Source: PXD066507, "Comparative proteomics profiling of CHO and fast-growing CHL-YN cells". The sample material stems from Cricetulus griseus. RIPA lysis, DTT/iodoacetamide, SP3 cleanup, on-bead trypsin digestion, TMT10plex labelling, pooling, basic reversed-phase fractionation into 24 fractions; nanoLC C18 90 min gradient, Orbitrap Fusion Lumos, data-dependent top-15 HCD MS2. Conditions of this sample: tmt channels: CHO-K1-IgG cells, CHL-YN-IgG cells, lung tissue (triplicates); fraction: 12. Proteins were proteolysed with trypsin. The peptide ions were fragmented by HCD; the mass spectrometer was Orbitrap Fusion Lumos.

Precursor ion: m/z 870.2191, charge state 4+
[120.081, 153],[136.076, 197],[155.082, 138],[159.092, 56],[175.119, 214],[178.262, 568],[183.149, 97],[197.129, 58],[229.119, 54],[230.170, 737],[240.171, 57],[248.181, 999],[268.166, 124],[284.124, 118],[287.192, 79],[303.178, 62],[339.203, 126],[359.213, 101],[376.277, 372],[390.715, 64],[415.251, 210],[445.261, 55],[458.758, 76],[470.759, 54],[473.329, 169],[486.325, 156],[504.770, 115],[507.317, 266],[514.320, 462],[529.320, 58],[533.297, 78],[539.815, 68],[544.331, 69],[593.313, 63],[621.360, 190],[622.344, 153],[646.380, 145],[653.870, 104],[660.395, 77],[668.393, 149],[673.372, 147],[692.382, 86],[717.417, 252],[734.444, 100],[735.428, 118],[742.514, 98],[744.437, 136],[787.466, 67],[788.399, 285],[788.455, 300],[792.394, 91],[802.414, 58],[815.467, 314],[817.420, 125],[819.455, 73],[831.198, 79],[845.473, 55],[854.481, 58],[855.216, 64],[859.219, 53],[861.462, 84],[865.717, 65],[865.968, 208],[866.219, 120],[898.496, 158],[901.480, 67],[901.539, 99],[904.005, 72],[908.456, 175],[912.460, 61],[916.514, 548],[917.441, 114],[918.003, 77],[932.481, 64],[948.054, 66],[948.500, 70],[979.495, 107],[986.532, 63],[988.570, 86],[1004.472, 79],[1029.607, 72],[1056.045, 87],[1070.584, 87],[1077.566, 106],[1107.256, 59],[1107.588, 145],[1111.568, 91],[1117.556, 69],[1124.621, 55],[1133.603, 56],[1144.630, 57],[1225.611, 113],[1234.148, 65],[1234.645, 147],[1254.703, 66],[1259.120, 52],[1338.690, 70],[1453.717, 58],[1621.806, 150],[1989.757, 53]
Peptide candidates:
  (tmt)-GQVPGFTPGLAILQVGDRDDSN(deam)LYINMK(tmt) (possible, 45%)
  (tmt)-GQVPGFTPGLAILQVGDRDDSNLYIN(deam)MK(tmt) (possible, 40%)
  (tmt)-GQVPGFTPGLAILQVGDRDDSNLYINMK(tmt) selected as M+1 (unlikely, 5%)
Observed mass: 3476.847 Da
Fragment annotation, assuming the first:
y(1)	376.28
y(2)	507.32
y(3)	621.36
y(4)	734.44
y(16)^2+	1056.05
b(1)	287.19
b(2)	415.25
b(3)	514.32
b(5)	668.39
b(6)	815.47
b(7)	916.51
b(9)	1070.58
b(11)	1254.70
b(20)^2+	1133.60
b(22)^2+	1234.65
y(4)-NH3	717.42
y(4)-NH3^2+	359.21
b(7)-H2O	898.50
a(3)	486.33
a(6)	787.47
p-H2O^4+	865.72
p-NH3^4+	865.97
internal PGL	268.17
internal PGLA	339.20
imm(F)	120.08
imm(Y)	136.08
cleaved tag	230.17
p-NH3^4+ isotope	866.22